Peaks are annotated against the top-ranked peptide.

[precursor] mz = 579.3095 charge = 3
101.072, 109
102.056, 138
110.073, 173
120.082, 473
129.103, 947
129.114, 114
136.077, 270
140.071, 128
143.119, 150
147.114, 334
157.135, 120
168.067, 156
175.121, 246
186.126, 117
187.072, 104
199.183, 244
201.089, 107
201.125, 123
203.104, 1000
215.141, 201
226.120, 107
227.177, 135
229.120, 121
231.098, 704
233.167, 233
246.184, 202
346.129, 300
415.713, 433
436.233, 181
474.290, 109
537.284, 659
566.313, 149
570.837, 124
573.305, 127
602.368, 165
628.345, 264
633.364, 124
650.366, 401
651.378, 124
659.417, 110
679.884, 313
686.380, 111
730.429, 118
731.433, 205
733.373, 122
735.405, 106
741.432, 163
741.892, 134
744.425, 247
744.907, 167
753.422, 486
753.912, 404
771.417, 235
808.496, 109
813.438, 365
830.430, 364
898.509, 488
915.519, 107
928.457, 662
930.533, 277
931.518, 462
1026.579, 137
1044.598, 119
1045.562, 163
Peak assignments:
Imm-E: 102.056
Imm-H: 110.073
Imm-F: 120.082
y1-H2O: 129.103
y1: 147.114
a2: 203.104
b2: 231.098
precursor-H2O 3+: 573.305
y5: 628.345
y11 2+: 651.378
y12 2+: 679.884
y6: 741.432
y13-H2O 2+: 744.425
y13-NH3 2+: 744.907
y13 2+: 753.422
y9: 1026.579
Peptide: TEFGKFGDLLDKTHK 90%
PTMs: none; Elemental formula: C79H122N20O24; Mass error: +7.2 ppm; Intensity explained: 36%; Bonds covered: 7 of 14; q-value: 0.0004; From protein: DNA recombination RmuC (DEACI_4032, A0A8S0WA76); Protein positions: 367-381; Observed mass: 1734.907 Da; Order not fixed by the main ion series: T1-E2, K5-F6, G7-L9, D11-H14

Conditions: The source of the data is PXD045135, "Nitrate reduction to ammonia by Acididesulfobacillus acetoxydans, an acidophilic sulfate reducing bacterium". The sample was obtained from Acididesulfobacillus acetoxydans. Enzymatic digestion was performed using trypsin. Instrument: Orbitrap Exploris 480, HCD.